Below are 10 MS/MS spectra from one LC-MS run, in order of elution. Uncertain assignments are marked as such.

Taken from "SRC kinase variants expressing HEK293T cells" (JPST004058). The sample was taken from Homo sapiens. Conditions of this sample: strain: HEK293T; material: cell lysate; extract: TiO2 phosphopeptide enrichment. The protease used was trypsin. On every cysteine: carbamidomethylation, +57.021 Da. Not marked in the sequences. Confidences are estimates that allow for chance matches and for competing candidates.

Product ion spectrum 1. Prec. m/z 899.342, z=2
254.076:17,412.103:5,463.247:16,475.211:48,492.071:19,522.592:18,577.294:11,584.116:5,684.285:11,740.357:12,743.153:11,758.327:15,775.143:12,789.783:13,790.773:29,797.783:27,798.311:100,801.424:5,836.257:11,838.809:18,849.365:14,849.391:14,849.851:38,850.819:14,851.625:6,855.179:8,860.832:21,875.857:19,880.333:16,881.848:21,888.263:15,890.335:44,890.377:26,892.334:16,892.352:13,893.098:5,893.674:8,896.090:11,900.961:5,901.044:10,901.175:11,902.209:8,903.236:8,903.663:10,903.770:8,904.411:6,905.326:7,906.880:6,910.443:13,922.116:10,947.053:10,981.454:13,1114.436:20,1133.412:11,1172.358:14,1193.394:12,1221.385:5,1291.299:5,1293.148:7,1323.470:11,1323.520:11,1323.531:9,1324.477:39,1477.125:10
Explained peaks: {"y4": 463.247, "b5": 475.211, "y5": 577.294, "internal-PY(ph)Y(ph)": 584.116, "y6": 740.357, "y12 2+": 798.311, "p-H2O 2+": 890.335, "a9": 1193.394, "b9": 1221.385, "y9": 1323.470}
Peptide call: SDSGKPY(ph)Y(ph)YNSQTK [0.85]
Modifications: phosphorylation on Y7 and phosphorylation on Y8
Explained intensity: 27%
Organism: Homo sapiens
Precursor neutral mass: 1796.669 Da

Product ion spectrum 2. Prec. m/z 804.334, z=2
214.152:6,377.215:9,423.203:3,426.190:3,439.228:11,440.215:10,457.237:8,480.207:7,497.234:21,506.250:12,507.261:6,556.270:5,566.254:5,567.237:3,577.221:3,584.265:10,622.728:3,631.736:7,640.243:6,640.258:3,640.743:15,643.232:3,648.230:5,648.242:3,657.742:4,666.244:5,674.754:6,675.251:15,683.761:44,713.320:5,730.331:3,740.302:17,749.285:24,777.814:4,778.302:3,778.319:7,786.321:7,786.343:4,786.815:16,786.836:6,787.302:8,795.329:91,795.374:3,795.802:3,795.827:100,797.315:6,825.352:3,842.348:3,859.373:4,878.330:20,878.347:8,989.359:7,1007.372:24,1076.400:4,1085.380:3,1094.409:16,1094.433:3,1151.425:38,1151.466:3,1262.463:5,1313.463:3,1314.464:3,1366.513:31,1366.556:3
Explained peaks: {"a2": 214.152, "y3": 377.215, "b4-H2O": 439.228, "b4-NH3": 440.215, "b4": 457.237, "b5-NH3": 497.234, "y4": 506.250, "b6-NH3": 584.265, "y10-NH3 2+": 631.736, "y10 2+": 640.243, "y11-H2O 2+": 674.754, "y11-NH3 2+": 675.251, "y11 2+": 683.761, "b7-NH3": 713.320, "b7": 730.331, "y12 2+": 740.302, "y5": 749.285, "p-H2O 2+": 795.329, "p-NH3 2+": 795.827, "b8-NH3": 842.348, "b8": 859.373, "y6": 878.330, "y7-H2O": 989.359, "y7": 1007.372, "y8-H2O": 1076.400, "b9-NH3": 1085.380, "y8": 1094.409, "y9": 1151.425, "y10-NH3": 1262.463, "b11-H2O": 1314.464, "y11": 1366.513}
Peptide call: QLSQGSEEY(ph)ETTR [0.99]
Modifications: phosphorylation on Y9
Explained intensity: 77%
Organism: Homo sapiens
Precursor neutral mass: 1606.653 Da

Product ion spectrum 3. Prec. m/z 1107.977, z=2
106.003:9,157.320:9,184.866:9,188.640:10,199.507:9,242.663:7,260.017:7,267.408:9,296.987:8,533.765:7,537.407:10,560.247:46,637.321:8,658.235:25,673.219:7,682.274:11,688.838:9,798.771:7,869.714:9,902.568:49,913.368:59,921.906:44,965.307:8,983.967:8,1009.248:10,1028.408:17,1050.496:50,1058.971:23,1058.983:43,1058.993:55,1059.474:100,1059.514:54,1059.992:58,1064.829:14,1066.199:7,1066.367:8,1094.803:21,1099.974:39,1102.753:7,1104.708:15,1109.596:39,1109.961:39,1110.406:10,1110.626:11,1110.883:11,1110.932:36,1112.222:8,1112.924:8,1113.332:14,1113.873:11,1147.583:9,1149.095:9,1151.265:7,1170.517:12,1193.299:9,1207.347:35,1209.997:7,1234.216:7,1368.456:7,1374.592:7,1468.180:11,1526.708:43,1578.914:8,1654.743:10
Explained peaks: {"y5": 658.235, "y8": 913.368, "b9-NH3": 1028.408, "p-H3PO4 2+": 1058.983, "y10": 1170.517, "y13": 1526.708}
Peptide call: SQQCQGNELTRPSASS(ph)QEK [0.25] / SQQCQGNELTRPSAS(ph)SQEK [0.25]
The doubt is over which residue is modified.
Precursor neutral mass: 2213.939 Da

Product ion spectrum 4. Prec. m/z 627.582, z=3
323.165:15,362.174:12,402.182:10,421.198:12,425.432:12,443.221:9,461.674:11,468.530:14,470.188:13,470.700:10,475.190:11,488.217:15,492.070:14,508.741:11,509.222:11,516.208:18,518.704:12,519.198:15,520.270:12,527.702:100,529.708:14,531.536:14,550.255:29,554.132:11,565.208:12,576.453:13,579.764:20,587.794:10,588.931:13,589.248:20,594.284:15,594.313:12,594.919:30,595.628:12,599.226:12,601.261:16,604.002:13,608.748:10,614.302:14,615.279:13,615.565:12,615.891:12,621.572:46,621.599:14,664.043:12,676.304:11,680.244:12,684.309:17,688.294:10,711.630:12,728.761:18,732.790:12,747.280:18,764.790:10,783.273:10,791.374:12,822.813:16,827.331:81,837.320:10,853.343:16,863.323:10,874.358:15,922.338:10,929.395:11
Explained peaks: {"y6-NH3 2+": 461.674, "y6 2+": 470.188, "b4-NH3": 475.190, "y7 2+": 527.702, "p-H3PO4 3+": 594.919, "p-H2O 3+": 621.572, "b11 2+": 728.761, "y11-NH3 2+": 764.790, "y5": 783.273, "b7": 827.331, "y6-NH3": 922.338}
Peptide call: GYDRGYDDRDY(ph)YSR [0.80] / GYDRGYDDRDYY(ph)SR [0.10]
The doubt is over which residue is modified.
Organism: Homo sapiens
Precursor neutral mass: 1879.724 Da

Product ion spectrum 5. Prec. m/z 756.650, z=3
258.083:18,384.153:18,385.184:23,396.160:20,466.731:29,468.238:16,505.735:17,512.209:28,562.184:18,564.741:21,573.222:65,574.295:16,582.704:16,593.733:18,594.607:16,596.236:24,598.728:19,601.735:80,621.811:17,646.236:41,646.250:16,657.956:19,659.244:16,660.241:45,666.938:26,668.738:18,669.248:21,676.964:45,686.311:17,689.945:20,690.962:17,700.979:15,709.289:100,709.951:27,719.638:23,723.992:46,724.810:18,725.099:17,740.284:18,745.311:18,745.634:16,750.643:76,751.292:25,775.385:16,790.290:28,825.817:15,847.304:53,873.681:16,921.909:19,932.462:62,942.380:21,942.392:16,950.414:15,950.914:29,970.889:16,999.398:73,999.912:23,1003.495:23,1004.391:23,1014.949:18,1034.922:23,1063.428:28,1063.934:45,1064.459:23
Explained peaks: {"b6": 385.184, "y9 2+": 466.731, "b13 2+": 582.704, "b15 2+": 668.738, "y22 3+": 709.289, "p-H3PO4 3+": 723.992, "b10": 745.311, "p-H2O 3+": 750.643, "y19-H3PO4 2+": 921.909, "y9": 932.462, "y18 2+": 942.380, "y20-H3PO4 2+": 950.414, "y20-H3PO4 2+ 13C": 950.914, "y19 2+": 970.889, "y20 2+": 999.398, "y10": 1003.495, "y21 2+": 1034.922, "y22 2+": 1063.428, "y22 2+ 13C": 1063.934}
Peptide call: AAGAGGSGSES(ph)DHTAPSGVGSSWR [0.45] / AAGAGGSGSESDHT(ph)APSGVGSSWR [0.20] / AAGAGGSGS(ph)ESDHTAPSGVGSSWR [0.20]
The doubt is over which residue is modified.
Organism: Homo sapiens
Precursor neutral mass: 2266.928 Da

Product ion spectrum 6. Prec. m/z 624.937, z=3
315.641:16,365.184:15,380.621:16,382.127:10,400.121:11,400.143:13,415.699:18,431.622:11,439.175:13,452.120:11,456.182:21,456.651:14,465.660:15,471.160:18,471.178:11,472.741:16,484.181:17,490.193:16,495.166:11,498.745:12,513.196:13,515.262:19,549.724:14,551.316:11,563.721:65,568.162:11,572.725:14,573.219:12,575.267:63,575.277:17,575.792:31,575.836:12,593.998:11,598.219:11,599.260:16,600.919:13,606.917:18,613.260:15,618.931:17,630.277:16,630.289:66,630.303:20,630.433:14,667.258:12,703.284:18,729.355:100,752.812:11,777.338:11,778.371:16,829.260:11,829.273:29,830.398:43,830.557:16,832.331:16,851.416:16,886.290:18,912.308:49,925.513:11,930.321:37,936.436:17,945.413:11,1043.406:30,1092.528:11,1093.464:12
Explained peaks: {"y6 2+": 315.641, "y7 2+": 365.184, "b3-H2O": 400.143, "y8 2+": 415.699, "b7-H2O 2+": 456.651, "b7 2+": 465.660, "b8-H2O 2+": 513.196, "b9-H2O 2+": 563.721, "b9 2+": 572.725, "y6-NH3": 613.260, "p-H2O 3+": 618.931, "y6": 630.289, "y7": 729.355, "b6": 829.273, "y8": 830.398, "b7-H3PO4": 832.331, "b7-H2O": 912.308, "b7": 930.321, "b8-H3PO4": 945.413, "b8": 1043.406}
Peptide call: HLS(ph)PY(ph)ATLTVGDSSHK [0.90]
Modifications: phosphorylation on S3 and phosphorylation on Y5
Explained intensity: 47%
Organism: Homo sapiens
Precursor neutral mass: 1871.789 Da

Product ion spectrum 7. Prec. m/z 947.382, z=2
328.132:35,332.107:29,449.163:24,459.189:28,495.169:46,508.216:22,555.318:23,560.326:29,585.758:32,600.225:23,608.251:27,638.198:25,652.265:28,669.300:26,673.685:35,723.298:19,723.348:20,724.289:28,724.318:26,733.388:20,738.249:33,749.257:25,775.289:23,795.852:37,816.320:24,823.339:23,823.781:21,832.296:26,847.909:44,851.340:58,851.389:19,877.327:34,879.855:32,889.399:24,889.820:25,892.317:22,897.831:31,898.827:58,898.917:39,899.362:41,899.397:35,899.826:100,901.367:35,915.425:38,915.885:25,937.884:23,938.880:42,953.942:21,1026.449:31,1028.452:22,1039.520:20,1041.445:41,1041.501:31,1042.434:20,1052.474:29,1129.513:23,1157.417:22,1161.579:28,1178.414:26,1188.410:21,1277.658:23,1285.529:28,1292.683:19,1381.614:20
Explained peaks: {"y5": 555.318, "b6-H3PO4": 669.300, "y12-NH3 2+": 723.298, "b6-H2O": 749.257, "p-NH3 2+": 938.880, "y8": 1026.449}
Peptide call: T(ph)YSTSFTPMY(ph)HAVTK [0.20] / TYS(ph)TSFTPMY(ph)HAVTK [0.15] / TYSTS(ph)FTPMY(ph)HAVTK [0.05] / TYST(ph)SFTPMY(ph)HAVTK [0.05]
The doubt is over which residue is modified.
Precursor neutral mass: 1892.749 Da

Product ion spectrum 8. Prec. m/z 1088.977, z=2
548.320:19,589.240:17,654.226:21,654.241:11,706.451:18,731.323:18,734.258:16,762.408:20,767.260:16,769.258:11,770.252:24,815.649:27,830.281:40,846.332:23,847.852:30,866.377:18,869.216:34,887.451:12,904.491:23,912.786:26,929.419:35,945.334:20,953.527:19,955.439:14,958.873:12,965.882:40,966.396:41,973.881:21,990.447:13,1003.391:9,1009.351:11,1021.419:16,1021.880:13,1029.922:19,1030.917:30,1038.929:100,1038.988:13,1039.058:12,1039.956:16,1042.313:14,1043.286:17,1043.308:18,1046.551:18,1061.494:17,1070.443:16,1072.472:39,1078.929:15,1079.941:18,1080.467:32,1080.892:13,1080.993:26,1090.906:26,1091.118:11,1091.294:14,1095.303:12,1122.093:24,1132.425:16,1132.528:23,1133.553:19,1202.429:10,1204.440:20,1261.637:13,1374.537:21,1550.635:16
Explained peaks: {"b6": 654.226, "b7": 769.258, "y9-NH3": 887.451, "y11": 1046.551, "p-NH3 2+": 1080.467, "y13": 1261.637, "b13": 1374.537}
Peptide call: GPNAAY(ph)DFSQAATTGELAANK [0.90]
Modifications: phosphorylation on Y6
Explained intensity: 10%
Organism: Homo sapiens
Precursor neutral mass: 2175.939 Da

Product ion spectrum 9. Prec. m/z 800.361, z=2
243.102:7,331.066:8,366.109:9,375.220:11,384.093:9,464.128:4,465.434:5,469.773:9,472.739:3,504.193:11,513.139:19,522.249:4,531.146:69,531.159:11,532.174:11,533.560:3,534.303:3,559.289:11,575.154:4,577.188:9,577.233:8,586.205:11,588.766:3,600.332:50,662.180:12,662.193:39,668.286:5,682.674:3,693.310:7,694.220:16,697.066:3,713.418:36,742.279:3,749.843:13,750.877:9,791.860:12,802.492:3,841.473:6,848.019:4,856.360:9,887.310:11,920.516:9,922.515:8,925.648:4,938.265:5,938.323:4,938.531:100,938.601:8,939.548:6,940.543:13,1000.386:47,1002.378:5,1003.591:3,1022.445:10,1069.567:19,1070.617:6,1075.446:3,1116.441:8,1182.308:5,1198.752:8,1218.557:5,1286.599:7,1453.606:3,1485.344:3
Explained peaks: {"b2": 331.066, "y3": 375.220, "b3-H2O": 384.093, "y8 2+": 469.773, "b4-H2O": 513.139, "b4": 531.146, "y5": 600.332, "b5": 662.193, "y6": 713.418, "p-NH3 2+": 791.860, "y7": 841.473, "b7": 887.310, "y8-H2O": 920.516, "y8": 938.531, "b8": 1000.386, "y9": 1069.567, "b12": 1453.606}
Peptide call: Y(ph)SAEMPQLPQDLK [0.99]
Modifications: phosphorylation on Y1
Explained intensity: 59%
Organism: Homo sapiens
Precursor neutral mass: 1598.707 Da

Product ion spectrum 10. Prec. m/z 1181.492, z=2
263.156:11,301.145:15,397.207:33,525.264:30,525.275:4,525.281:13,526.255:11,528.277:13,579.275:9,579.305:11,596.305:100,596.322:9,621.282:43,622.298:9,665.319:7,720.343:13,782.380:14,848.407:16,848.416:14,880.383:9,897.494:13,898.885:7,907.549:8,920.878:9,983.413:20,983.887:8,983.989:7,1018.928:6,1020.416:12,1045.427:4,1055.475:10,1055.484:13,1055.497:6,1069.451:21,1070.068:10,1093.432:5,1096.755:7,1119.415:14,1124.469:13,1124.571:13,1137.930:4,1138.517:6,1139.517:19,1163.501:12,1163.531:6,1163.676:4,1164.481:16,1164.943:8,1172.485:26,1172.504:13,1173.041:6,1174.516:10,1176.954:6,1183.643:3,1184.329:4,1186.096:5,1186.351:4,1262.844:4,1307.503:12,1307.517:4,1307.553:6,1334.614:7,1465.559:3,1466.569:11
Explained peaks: {"b4": 397.207, "b5": 525.264, "b6-NH3": 579.275, "b6": 596.305, "y5": 621.282, "y6": 720.343, "b7": 782.380, "y7": 848.407, "b8-NH3": 880.383, "y16 2+": 983.413, "y17 2+": 1018.928, "b10": 1055.475, "y18 2+": 1069.451, "b11-H2O": 1138.517, "b11-NH3": 1139.517, "p-H2O 2+": 1172.485, "y10": 1307.517, "y12": 1465.559}
Peptide call: (pyro)-QITAQAWDGTTDY(ph)QVEETSR [0.70] / (pyro)-QITAQAWDGTT(ph)DYQVEETSR [0.20]
The doubt is over which residue is modified.
Organism: Homo sapiens
Precursor neutral mass: 2360.969 Da